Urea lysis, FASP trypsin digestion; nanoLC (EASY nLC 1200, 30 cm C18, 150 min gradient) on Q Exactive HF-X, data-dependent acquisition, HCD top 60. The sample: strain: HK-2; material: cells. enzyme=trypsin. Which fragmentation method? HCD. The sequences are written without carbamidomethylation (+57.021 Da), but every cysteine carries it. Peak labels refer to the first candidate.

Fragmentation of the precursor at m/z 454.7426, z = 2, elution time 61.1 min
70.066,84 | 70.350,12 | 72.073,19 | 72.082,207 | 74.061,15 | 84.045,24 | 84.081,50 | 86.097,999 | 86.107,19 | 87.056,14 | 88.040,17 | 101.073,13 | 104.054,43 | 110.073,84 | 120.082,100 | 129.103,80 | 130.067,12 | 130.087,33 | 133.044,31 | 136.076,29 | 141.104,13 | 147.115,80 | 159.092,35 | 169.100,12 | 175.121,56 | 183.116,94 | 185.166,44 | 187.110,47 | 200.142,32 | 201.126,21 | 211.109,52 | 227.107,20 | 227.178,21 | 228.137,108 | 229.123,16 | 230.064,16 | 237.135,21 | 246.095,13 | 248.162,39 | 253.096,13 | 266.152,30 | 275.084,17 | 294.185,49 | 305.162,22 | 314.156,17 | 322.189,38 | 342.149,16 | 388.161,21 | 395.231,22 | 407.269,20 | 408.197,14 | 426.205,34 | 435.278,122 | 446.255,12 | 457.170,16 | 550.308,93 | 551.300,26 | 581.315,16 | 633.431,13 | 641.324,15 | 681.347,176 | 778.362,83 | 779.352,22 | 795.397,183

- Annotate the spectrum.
  175.12: y(1) | 322.19: y(2) | 435.28: y(3) | 550.31: y(4) | 681.35: y(5) | 795.40: y(6) | 228.14: b(2) | 305.16: y(2)-NH3 | 778.36: y(6)-NH3 | 211.11: b(2)-NH3 | 342.15: b(3)-NH3 | 200.14: a(2) | 201.13: internal-DL-CO | 229.12: internal-DL | 246.10: internal-NM | 86.10: immonium L/I | 87.06: immonium N | 88.04: immonium D | 104.05: immonium M | 120.08: immonium F

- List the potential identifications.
  LNMDLFR
Probability correct: 0.99

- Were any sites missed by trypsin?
  None present.

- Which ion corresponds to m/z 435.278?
  It is y(3) at m/z 435.278: the last 3 residues (LFR), charge 1+.

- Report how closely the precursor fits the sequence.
  Theoretical m/z 454.7366; mass error +13.3 ppm.

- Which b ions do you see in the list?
  b2.